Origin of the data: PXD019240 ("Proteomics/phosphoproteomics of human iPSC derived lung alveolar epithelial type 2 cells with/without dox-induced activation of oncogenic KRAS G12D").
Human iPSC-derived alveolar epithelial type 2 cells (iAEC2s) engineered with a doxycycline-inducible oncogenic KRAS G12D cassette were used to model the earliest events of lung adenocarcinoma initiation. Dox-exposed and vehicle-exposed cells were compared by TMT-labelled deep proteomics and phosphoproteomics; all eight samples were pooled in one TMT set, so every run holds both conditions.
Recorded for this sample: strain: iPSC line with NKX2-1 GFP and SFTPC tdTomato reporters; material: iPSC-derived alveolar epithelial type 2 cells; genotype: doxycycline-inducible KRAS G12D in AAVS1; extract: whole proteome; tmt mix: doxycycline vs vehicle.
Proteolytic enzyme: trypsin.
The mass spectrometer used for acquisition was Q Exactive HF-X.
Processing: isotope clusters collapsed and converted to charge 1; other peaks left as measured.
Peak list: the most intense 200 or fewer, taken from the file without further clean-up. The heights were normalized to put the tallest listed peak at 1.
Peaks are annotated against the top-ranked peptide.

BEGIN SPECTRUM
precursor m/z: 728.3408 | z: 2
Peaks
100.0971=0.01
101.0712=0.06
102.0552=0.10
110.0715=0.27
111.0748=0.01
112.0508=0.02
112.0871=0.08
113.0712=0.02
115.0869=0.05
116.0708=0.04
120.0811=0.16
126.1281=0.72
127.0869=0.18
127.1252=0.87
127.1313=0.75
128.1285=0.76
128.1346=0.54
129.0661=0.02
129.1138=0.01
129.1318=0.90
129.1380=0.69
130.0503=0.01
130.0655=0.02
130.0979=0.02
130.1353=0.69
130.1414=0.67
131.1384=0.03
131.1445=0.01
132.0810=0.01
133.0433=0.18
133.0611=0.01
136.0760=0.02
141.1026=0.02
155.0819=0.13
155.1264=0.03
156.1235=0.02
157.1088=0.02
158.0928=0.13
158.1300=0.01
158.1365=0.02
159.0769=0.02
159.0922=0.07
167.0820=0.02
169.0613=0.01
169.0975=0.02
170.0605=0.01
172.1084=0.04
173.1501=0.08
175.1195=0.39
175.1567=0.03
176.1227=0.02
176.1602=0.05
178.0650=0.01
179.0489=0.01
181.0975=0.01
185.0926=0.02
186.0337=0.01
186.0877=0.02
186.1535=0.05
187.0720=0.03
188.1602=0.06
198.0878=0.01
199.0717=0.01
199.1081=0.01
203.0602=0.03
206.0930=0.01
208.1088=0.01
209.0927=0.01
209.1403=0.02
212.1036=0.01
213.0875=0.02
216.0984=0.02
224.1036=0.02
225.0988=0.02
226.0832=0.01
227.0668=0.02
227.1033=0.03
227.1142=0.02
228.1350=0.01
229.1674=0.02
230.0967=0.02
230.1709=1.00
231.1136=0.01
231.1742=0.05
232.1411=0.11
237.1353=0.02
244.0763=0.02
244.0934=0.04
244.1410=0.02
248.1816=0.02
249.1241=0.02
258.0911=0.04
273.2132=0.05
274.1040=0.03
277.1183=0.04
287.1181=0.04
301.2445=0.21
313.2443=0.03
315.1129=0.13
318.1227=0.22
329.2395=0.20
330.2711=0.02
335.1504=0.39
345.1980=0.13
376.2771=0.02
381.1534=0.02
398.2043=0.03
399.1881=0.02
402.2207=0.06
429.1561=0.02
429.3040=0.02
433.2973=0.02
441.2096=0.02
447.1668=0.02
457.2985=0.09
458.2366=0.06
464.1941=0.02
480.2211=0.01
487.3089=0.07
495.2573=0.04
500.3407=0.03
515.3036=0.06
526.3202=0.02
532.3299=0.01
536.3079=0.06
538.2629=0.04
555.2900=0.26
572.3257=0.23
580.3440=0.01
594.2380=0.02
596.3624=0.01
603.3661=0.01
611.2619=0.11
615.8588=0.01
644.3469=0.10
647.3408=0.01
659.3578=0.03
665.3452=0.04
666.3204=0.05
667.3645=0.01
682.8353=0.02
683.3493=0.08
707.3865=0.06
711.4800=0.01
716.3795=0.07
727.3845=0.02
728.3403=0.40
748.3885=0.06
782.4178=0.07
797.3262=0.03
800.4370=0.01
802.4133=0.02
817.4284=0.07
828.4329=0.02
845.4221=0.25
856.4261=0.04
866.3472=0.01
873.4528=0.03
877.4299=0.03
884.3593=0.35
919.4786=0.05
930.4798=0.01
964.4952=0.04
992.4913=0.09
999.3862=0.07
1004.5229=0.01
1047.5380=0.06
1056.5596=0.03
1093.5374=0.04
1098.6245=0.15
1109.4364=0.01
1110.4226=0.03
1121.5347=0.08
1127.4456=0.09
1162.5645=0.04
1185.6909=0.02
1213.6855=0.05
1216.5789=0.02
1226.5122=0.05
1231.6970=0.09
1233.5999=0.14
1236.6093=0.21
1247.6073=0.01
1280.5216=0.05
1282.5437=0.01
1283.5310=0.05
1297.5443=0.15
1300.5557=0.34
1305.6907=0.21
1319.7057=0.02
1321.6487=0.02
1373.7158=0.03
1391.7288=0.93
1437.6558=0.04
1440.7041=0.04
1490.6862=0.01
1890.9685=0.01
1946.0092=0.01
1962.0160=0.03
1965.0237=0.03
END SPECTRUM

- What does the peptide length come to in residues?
  The peptide has 10 residues.

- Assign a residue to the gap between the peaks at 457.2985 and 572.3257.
  The match is aspartate (D): gap 115.0272, residue mass 115.0269.

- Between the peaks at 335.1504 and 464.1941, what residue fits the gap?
  Observed difference: 129.0437. Matching residue: glutamate (E). Residue mass: 129.0426.

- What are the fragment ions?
  y1 +R = 175.1195; y2 +C[Carbamidomethyl] = 335.1504; y3 +E = 464.1941; y4 +F = 611.2619; y6 +GE = 797.3262; y7 +S = 884.3593; y8 +D = 999.3862; y9 +Q = 1127.4456; b1 +[TMT6plex]-V = 329.2395; b2 +Q = 457.2985; b3 +D = 572.3257; b4 +S = 659.3578; b5 +G = 716.3795; b6 +E = 845.4221; b7 +F = 992.4913; b8 +E = 1121.5347; y1-H2O = 157.1088; y1-NH3 = 158.0928; y2-NH3 = 318.1227; y3-NH3 = 447.1668; y4-NH3 = 594.2380; y7-H2O = 866.3472; y9-H2O = 1109.4364; y9-NH3 = 1110.4226; a1 = 301.2445; a2 = 429.3040; a6 = 817.4284; a7 = 964.4952; a8 = 1093.5374; precursor^2 = 728.3403; internal SGE = 274.1040; imm Q = 101.0712; imm E = 102.0552; imm R-NH3 = 112.0871; imm F = 120.0811; imm R = 129.1138; imm C(cam) = 133.0433; whole tag = 230.1709; reporter ion = 126.1281; reporter ion = 127.1252; reporter ion = 127.1313; reporter ion = 128.1285; reporter ion = 128.1346; reporter ion = 129.1318; reporter ion = 129.1380; reporter ion = 130.1353; reporter ion = 130.1414; reporter ion = 131.1384; reporter ion = 131.1445; y1 iso1 = 176.1227; whole tag iso1 = 231.1742

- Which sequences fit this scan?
  [TMT6plex]-VQDSGEFEC[Carbamidomethyl]R
Confidence: secure, 99%

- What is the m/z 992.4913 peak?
  Peak at m/z 992.4913, assigned b7: the first 7 residues (VQDSGEF), charge 1+.

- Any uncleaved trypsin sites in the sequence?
  Zero.

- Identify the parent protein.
  Obscurin-like protein 1 (OBSL1, O75147), residues 780 to 789.

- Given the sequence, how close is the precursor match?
  Expected m/z 728.3404; deviation +0.5 ppm.